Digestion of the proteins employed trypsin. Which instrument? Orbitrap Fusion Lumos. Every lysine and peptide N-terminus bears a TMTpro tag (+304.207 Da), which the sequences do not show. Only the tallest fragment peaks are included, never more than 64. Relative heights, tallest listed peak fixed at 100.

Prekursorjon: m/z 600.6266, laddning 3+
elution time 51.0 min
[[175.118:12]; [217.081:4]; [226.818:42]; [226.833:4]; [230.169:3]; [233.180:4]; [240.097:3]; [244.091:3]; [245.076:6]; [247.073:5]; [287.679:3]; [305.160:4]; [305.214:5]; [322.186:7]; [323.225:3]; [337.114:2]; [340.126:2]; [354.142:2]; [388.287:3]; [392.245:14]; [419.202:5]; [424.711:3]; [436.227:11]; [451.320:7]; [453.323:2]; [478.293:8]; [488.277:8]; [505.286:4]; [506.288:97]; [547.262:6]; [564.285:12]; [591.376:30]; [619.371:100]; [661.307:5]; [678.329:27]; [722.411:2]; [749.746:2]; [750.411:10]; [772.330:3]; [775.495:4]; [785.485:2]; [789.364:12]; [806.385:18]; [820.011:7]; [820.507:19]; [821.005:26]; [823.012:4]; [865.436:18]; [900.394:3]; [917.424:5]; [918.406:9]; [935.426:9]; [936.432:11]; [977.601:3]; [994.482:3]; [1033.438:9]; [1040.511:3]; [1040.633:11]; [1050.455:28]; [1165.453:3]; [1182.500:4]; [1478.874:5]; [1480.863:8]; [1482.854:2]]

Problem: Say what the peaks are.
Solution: 175.118 y1; 322.186 y2; 436.227 y3; 564.285 y4; 678.329 y5; 806.385 y6; 935.426 y7; 1050.455 y8; 392.245 b1; 506.288 b2; 619.371 b3; 750.411 b4; 865.436 b5; 994.482 b6; 305.160 y2-NH3; 419.202 y3-NH3; 547.262 y4-NH3; 661.307 y5-NH3; 789.364 y6-NH3; 917.424 y7-H2O; 918.406 y7-NH3; 1033.438 y8-NH3; 488.277 b2-H2O; 478.293 a2; 591.376 a3; 722.411 a4; 217.081 internal DE-CO; 245.076 internal DE; 247.073 internal MD; 305.214 intact tag; 936.432 y7 13C

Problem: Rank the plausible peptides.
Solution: SNLMDEQNQNFR
Est. probability: 99%